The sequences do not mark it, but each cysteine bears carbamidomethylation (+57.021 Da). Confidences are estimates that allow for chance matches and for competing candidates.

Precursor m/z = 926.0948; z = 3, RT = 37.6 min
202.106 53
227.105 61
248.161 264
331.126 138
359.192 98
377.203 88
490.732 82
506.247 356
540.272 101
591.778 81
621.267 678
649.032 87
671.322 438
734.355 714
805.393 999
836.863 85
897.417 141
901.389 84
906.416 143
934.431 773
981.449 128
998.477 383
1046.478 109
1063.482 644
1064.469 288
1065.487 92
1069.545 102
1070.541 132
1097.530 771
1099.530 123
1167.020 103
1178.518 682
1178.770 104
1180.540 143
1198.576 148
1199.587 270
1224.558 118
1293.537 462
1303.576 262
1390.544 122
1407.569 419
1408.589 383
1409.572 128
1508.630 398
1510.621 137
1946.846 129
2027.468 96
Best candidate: [Carbamyl]-KASNGNARPETVTNDDEEALDEETK (0.90)
PTMs: carbamylation on the N-terminus
Molecular formula: C110H178N34O50
Calculated monoisotopic mass: 2775.2431 Da
Precursor error: +7.0 ppm
From protein: RNA-binding protein 25 (RBM25, P49756)
Position in protein: 177-201
Observed mass: 2775.263 Da
Peak assignments: y2 (248.16); internal TND (331.13); y3-H2O (359.19); y3 (377.20); y4 (506.25); y5 (621.27); y6 (734.36); y7 (805.39); y8 (934.43); y9 (1063.48); y21²⁺ (1167.02); y10 (1178.52); y11 (1293.54); y12-NH3 (1390.54); y12 (1407.57); y13 (1508.63)

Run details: Source organism: Homo sapiens. Experimental condition: strain: U2OS; treatment: untreated; time: 0 h; extract: His10-SUMO-2 conjugate purification (denaturing). Cleavage enzyme: trypsin. MS2 fragmentation method: HCD.